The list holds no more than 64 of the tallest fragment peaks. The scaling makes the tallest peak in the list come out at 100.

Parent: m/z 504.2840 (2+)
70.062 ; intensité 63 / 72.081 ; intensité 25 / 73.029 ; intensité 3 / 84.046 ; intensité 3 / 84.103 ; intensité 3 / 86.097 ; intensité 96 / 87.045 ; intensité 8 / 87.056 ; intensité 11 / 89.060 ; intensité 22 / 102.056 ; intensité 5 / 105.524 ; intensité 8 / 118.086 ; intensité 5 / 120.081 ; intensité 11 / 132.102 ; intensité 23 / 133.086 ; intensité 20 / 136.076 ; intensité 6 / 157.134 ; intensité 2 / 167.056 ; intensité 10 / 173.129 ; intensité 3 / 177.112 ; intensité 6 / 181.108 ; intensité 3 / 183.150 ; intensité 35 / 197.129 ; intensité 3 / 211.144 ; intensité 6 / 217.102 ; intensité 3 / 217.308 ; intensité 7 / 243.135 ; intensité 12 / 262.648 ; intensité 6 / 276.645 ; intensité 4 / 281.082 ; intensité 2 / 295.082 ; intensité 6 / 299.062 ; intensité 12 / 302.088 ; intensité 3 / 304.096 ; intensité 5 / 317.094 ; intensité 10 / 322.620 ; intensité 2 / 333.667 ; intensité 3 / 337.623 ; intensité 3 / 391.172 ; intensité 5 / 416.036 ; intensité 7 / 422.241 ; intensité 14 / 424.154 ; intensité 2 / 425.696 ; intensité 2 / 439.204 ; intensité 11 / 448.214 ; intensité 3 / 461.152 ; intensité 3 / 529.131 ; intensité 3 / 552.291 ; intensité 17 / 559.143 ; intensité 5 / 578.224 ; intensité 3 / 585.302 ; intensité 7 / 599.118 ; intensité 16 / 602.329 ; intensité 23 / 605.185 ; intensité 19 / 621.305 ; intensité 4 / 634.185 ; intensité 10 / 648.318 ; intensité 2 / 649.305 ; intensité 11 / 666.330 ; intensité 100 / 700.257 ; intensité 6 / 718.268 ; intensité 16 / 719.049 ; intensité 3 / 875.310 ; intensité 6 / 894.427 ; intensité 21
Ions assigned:
70.062,P immonium
86.097,L/I immonium
87.056,N immonium
132.102,y1
183.150,int. PI-CO
211.144,int. PI
217.102,a2
422.241,int. PPIN
439.204,b4
552.291,b5
602.329,b6-CH4SO
648.318,b6-H2O
649.305,b6-NH3
666.330,b6
Proposed peptide: M(ox)PPPINPIL
Confidence: fairly confident, 90%
Next best: none in contention
Mods: oxidation on M1 | Molecular formula: C47H78N10O12S | Calculated mass: 1006.5521 Da | Share of listed intensity explained: 54% | Cleavages seen: 4 of 8 | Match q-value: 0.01 | Precursor neutral mass: 1006.553 Da

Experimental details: The sample originates from Homo sapiens. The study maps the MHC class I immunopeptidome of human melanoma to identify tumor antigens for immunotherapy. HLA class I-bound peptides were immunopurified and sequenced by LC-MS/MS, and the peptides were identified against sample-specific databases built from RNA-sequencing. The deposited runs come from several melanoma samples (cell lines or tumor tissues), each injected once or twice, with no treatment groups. The samples were not digested with a protease. Acquisition was done on orbitrap.